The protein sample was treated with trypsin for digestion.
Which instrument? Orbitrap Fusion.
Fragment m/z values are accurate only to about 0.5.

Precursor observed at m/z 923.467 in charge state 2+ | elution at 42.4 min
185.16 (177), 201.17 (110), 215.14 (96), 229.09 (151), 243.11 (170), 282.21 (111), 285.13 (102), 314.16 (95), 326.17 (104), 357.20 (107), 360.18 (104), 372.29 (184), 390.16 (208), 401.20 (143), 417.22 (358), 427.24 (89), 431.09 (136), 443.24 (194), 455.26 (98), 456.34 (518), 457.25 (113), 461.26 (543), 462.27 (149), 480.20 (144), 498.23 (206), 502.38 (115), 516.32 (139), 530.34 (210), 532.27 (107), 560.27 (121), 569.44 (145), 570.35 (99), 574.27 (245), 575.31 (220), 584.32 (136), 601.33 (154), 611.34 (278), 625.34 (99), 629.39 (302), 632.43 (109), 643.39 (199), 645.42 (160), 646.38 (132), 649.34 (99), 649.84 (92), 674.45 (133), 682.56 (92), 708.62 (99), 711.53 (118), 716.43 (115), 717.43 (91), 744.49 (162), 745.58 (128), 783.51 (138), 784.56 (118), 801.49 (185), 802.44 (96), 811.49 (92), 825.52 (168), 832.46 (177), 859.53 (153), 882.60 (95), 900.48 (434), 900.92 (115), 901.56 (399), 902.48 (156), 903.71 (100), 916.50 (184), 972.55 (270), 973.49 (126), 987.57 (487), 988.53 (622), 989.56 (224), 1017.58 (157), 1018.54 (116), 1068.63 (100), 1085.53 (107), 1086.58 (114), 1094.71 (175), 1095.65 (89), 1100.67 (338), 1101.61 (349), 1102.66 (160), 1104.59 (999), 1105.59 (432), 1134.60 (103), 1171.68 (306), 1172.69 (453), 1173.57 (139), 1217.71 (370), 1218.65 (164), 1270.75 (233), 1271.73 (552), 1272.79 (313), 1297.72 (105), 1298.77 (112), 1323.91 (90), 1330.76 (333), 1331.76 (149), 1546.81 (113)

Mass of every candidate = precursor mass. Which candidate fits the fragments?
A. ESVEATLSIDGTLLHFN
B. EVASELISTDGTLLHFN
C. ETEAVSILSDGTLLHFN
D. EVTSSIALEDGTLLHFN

B: EVASELISTDGTLLHFN.

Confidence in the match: 99%
Assignments:
m/z 417.22: y3
m/z 530.34: y4
m/z 643.39: y5
m/z 744.49: y6
m/z 801.49: y7
m/z 916.50: y8
m/z 1017.58: y9
m/z 1104.59: y10
m/z 1217.71: y11
m/z 1330.76: y12
m/z 1546.81: y14
m/z 229.09: b2
m/z 516.32: b5
m/z 629.39: b6
m/z 783.51: y7-H2O
m/z 1086.58: y10-H2O
m/z 282.21: b3-H2O
m/z 498.23: b5-H2O
m/z 611.34: b6-H2O
m/z 811.49: b8-H2O
m/z 1298.77: b13-H2O
m/z 201.17: a2
m/z 601.33: a6
m/z 802.44: y7 isotope
m/z 1018.54: y9 isotope
m/z 1105.59: y10 isotope
m/z 1218.65: y11 isotope
m/z 1331.76: y12 isotope